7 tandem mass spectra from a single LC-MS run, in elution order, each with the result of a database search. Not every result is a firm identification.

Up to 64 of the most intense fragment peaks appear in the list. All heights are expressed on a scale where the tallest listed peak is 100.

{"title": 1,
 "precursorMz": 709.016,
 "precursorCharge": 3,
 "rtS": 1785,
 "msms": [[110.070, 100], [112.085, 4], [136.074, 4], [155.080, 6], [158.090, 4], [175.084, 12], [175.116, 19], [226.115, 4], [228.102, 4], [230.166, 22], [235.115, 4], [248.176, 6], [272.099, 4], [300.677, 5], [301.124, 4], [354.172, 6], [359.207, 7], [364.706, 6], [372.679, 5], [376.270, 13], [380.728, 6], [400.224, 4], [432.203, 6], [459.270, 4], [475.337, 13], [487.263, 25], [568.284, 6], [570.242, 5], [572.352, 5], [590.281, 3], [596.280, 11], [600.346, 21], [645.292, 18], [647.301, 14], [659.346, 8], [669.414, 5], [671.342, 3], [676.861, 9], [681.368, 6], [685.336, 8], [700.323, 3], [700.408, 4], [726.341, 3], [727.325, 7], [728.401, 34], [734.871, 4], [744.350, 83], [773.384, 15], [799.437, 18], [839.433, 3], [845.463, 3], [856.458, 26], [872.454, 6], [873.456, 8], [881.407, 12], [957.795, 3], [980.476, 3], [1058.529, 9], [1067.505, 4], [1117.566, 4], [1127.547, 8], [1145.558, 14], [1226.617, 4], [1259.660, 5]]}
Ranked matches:
1) [TMT6plex]-EQLQAGW[Oxidation]SVHPGAQTDR - fair
Peak identities: 110.070: immonium H; 112.085: immonium R-NH3; 155.080: internal-PG; 158.090: y1-NH3; 175.116: y1; 226.115: internal-PGA; 230.166: whole tag; 235.115: internal-HP; 354.172: internal-PGAQ; 359.207: b1; 372.679: y7^2+; 432.203: y8-H2O^2+; 459.270: a2; 487.263: b2; 570.242: internal-PGAQTD; 572.352: a3; 590.281: y5; 600.346: b3; 647.301: y6; 700.408: a4; 726.341: y7-H2O; 727.325: y7-NH3; 728.401: b4; 744.350: y7; 799.437: b5; 839.433: b6-NH3; 856.458: b6; 881.407: y8; 980.476: y9; 1058.529: b7; 1067.505: y10; 1117.566: a8; 1127.547: b8-H2O; 1145.558: b8; 1226.617: b9-H2O

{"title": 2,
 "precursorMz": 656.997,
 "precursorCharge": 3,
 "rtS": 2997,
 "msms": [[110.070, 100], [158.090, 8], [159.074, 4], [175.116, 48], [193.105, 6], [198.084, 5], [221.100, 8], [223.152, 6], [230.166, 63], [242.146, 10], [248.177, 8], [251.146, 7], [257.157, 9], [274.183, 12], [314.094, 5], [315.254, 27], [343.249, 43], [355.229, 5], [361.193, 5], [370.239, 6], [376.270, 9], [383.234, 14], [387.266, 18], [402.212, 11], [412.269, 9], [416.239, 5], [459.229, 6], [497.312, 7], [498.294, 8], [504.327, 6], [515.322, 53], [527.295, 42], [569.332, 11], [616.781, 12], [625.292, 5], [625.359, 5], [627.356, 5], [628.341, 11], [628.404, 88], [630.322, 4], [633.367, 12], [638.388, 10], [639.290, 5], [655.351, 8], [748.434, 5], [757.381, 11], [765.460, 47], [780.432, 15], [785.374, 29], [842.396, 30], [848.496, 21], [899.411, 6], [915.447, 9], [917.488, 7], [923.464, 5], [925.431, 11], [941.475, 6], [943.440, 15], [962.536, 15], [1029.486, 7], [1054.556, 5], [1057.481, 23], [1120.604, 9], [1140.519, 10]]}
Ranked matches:
1) [TMT6plex]-LS[Dehydrated]DEEGTNM[Oxidation]HLQLVR - fair
2) [TMT6plex]-LSD[Dehydrated]EEGTNM[Oxidation]HLQLVR - speculative
Too few site-determining ions to place the modification firmly.
Protein: N-terminal EF-hand calcium-binding protein 2 (Necab2, Q91ZP9)
Peak identities (first sequence): 110.070: immonium H; 158.090: y1-NH3; 159.074: internal-GT; 175.116: y1; 223.152: internal-HL-CO; 230.166: whole tag; 242.146: internal-LQ; 251.146: internal-HL; 257.157: y2-NH3; 274.183: y2; 314.094: internal-S[Dehydrated]DE; 315.254: a1; 343.249: b1; 355.229: internal-LQL; 370.239: y3-NH3; 383.234: y6^2+; 387.266: y3; 412.269: b2; 497.312: y4-H2O; 498.294: y4-NH3; 515.322: y4; 527.295: b3; 628.404: y5; 748.434: y6-NH3; 757.381: a5; 765.460: y6; 785.374: b5; 842.396: b6; 848.496: y7-CH4SO; 915.447: a7; 925.431: b7-H2O; 943.440: b7; 962.536: y8-CH4SO; 1029.486: a8; 1057.481: b8; 1120.604: y10-CH4SO; 1140.519: b9-CH4SO

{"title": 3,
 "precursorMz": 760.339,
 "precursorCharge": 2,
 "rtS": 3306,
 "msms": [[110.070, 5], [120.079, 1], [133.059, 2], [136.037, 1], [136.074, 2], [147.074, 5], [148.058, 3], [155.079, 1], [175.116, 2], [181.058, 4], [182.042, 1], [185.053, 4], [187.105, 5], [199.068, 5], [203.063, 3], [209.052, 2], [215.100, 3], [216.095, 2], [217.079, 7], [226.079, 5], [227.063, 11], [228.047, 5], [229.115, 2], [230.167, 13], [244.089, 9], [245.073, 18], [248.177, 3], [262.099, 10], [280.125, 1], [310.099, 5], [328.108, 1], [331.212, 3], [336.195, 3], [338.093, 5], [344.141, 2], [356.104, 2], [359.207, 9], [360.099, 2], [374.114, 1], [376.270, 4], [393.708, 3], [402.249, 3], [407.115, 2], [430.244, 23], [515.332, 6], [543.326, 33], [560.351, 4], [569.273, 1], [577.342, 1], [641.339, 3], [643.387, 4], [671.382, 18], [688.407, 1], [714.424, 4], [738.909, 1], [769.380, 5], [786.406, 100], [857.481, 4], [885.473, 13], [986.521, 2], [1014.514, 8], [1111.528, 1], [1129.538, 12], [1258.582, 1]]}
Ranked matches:
1) [TMT6plex]-EALQDVEDEN[Deamidated]Q - fair
2) [TMT6plex]-EALQDVEDENQ[Deamidated] - speculative
Too few site-determining ions to place the modification firmly.
Protein: 14-3-3 protein epsilon (Ywhae, P62259)
Peak identities (first sequence): 147.074: y1; 187.105: internal-DV-CO; 215.100: internal-DV; 229.115: internal-VE; 230.167: whole tag; 244.089: y2-H2O; 245.073: y2-NH3; 262.099: y2; 331.212: a1; 344.141: internal-DVE; 359.207: b1; 360.099: internal-DEN[Deamidated]; 374.114: y3-NH3; 402.249: a2; 430.244: b2; 515.332: a3; 543.326: b3; 643.387: a4; 671.382: b4; 769.380: b5-NH3; 786.406: b5; 857.481: a6; 885.473: b6; 986.521: a7; 1014.514: b7; 1111.528: b8-H2O; 1129.538: b8; 1258.582: b9

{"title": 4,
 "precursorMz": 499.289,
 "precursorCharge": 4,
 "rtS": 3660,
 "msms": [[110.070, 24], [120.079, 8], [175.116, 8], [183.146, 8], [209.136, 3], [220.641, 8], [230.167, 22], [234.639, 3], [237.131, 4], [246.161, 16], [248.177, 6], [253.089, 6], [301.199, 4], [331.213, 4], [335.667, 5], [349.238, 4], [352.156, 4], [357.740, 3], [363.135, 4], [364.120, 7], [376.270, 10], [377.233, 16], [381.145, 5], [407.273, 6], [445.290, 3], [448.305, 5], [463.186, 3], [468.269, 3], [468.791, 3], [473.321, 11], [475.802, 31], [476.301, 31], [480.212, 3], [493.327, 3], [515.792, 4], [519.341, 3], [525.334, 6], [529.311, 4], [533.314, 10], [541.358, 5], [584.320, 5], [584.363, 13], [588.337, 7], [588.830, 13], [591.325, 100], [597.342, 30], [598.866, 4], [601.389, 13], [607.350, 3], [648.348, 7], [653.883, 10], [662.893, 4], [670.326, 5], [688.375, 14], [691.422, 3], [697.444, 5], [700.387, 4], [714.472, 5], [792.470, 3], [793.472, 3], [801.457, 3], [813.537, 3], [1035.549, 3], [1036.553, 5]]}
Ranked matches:
1) [TMT6plex]-FVDPIQDHVLS[Dehydrated]K[TMT6plex]R - good
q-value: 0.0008
Protein: Afadin (Afdn, Q9QZQ1)
Order not fixed by the main ion series: S11-K12
Peak identities: 110.070: immonium H; 120.079: immonium F; 175.116: y1; 209.136: internal-HV-CO; 230.167: whole tag; 237.131: internal-HV; 253.089: internal-DH; 301.199: y3^2+; 349.238: a1; 352.156: internal-DHV; 357.740: y4^2+; 377.233: b1; 381.145: internal-QDH; 407.273: y5^2+; 448.305: a2; 475.802: y6^2+; 476.301: b2; 480.212: internal-QDHV; 533.314: y7^2+; 584.363: y3-NH3; 588.337: y8-H2O^2+; 588.830: y8-NH3^2+; 591.325: b3; 597.342: y8^2+; 601.389: y3; 607.350: b12^3+; 653.883: y9^2+; 688.375: b4; 697.444: y4-NH3; 714.472: y4; 801.457: b5; 813.537: y5

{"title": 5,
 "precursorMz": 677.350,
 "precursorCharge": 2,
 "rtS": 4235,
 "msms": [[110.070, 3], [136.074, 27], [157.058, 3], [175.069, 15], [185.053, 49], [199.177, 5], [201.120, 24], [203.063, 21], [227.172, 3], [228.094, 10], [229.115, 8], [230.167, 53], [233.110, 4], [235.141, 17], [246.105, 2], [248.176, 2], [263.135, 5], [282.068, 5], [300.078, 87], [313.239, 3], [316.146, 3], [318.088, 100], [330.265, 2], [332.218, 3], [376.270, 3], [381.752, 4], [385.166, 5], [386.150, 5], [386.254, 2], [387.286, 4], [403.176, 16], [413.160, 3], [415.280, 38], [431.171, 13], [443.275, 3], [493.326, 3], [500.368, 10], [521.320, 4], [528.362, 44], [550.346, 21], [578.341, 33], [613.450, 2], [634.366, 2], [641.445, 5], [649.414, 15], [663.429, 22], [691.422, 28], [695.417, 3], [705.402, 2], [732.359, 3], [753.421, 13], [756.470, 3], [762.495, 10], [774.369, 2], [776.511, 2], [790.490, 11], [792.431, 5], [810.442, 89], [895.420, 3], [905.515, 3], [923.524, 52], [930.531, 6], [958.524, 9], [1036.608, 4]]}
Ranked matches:
1) DSDILGK[TMT6plex]YVD - firm
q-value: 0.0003
Protein: 10 kDa heat shock protein, mitochondrial (Hspe1, Q64433)
Order not fixed by the main ion series: D1-S2, V9-D10
Peak identities: 136.074: immonium Y; 175.069: a2; 185.053: b2-H2O; 199.177: internal-IL-CO; 201.120: internal-DI-CO; 203.063: b2; 227.172: internal-IL; 229.115: internal-DI; 230.167: whole tag; 233.110: y2; 235.141: internal-YV-CO; 263.135: internal-YV; 300.078: b3-H2O; 316.146: internal-SDI; 318.088: b3; 387.286: internal-GK[TMT6plex]-CO; 403.176: a4; 413.160: b4-H2O; 415.280: internal-GK[TMT6plex]; 431.171: b4; 493.326: internal-K[TMT6plex]Y-CO; 521.320: internal-K[TMT6plex]Y; 528.362: internal-LGK[TMT6plex]; 578.341: internal-GK[TMT6plex]Y; 641.445: internal-ILGK[TMT6plex]; 691.422: internal-LGK[TMT6plex]Y; 753.421: y4; 792.431: y5-H2O; 810.442: y5; 905.515: y6-H2O; 923.524: y6; 930.531: a7; 958.524: b7; 1036.608: y7

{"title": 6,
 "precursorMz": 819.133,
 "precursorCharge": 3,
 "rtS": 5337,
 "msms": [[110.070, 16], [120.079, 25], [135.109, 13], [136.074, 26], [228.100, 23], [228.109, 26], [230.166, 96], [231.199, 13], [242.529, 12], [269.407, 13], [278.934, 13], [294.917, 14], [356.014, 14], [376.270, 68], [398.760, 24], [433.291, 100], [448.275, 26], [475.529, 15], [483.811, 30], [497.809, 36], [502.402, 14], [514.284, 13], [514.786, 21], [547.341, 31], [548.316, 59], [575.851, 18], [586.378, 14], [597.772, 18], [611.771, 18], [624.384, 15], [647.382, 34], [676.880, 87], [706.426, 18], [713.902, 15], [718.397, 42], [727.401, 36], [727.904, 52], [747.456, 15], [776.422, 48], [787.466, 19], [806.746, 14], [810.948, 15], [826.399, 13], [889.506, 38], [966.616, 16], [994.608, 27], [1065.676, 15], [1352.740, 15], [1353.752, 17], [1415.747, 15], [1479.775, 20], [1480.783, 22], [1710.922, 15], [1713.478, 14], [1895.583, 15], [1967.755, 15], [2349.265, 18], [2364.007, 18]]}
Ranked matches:
1) [TMT6plex]-DRLPLAVVGSN[Deamidated]TIIEVN[Deamidated]GK[TMT6plex] - firm
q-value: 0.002
Protein: Septin-7 (Septin7, O55131)
Order not fixed by the main ion series: D1-A6, S10-N11
Peak identities: 230.166: whole tag; 376.270: y1; 433.291: y2; 448.275: b6^2+; 497.809: b7^2+; 547.341: b8^2+; 548.316: y3; 575.851: b9^2+; 586.378: a3; 647.382: y4; 676.880: b11^2+; 718.397: b12-H2O^2+; 727.401: b12^2+; 727.904: b12^2+ 13C; 776.422: y5; 889.506: y6; 966.616: a7; 994.608: b7; 1352.740: b11; 1353.752: b11 13C

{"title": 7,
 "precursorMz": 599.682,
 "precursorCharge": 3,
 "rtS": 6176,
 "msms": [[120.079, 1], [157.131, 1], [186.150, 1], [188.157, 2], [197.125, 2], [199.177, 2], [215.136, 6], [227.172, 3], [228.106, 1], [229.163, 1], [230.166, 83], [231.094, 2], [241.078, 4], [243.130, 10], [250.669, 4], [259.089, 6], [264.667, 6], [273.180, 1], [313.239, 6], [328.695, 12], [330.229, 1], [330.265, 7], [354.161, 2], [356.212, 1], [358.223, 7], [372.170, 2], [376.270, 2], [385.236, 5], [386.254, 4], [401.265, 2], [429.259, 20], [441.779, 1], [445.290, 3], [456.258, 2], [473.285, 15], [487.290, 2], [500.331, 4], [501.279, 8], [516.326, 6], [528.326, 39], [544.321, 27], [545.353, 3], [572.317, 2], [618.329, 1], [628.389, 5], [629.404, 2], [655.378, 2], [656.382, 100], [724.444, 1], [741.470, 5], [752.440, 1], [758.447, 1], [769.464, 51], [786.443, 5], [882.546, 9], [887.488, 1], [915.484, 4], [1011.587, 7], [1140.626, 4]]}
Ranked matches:
1) [TMT6plex]-QAVQILEELAD[Dehydrated]K[TMT6plex] - good
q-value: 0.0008
Protein: Endophilin-A2 (Sh3gl1, Q62419)
Order not fixed by the main ion series: none
Peak identities: 199.177: internal-IL-CO; 215.136: internal-LE-CO; 227.172: internal-IL; 230.166: whole tag; 231.094: internal-EE-CO; 241.078: internal-EE-H2O; 243.130: internal-LE; 259.089: internal-EE; 330.229: a1; 354.161: internal-LEE-H2O; 356.212: internal-ILE; 358.223: b1; 372.170: internal-LEE; 376.270: y1; 401.265: a2; 429.259: b2; 456.258: y2-NH3; 473.285: y2; 500.331: a3; 528.326: b3; 544.321: y3; 628.389: a4; 656.382: b4; 741.470: a5; 752.440: b5-NH3; 769.464: b5; 786.443: y5; 882.546: b6; 915.484: y6; 1011.587: b7; 1140.626: b8

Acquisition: Sample from Mus musculus. Experimental condition: run type: fraction series; material: striatum; mixed conditions: vehicle + L-dopa and sitagliptin + L-dopa; fraction: fraction 01. The protein sample was treated with trypsin for digestion. Recorded with HCD fragmentation (instrument: Orbitrap Exploris 240).